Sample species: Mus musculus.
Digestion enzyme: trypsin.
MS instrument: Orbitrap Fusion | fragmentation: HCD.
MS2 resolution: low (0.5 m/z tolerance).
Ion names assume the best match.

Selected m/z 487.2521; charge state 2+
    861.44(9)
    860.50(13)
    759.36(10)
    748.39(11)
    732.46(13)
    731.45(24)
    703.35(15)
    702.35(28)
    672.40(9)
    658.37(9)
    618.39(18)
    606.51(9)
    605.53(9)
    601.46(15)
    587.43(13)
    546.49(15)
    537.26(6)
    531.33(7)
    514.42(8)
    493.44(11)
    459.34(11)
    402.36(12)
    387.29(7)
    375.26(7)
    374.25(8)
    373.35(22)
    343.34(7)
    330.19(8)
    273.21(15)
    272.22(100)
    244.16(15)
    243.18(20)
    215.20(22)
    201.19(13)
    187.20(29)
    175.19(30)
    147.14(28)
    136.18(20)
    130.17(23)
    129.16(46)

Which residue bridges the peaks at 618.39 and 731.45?
Observed difference: 113.06. Matching residue: leucine or isoleucine (L/I). Residue mass: 113.08.

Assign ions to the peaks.
- y1+ +K, 147.14
- y3+ +CH, 387.29
- y5+ +CK, 618.39
- y6+ +I, 731.45
- b2+ +EI, 243.18
- b4+ +IC, 459.34
- b5+ +K, 587.43
- y1-H2O+, 129.16
- b6-H2O+, 672.40
- a2+, 215.20
- y6+ iso1, 732.46

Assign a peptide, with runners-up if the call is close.
EIICKCHK 95%

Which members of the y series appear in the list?
y1, y3, y5 and y6.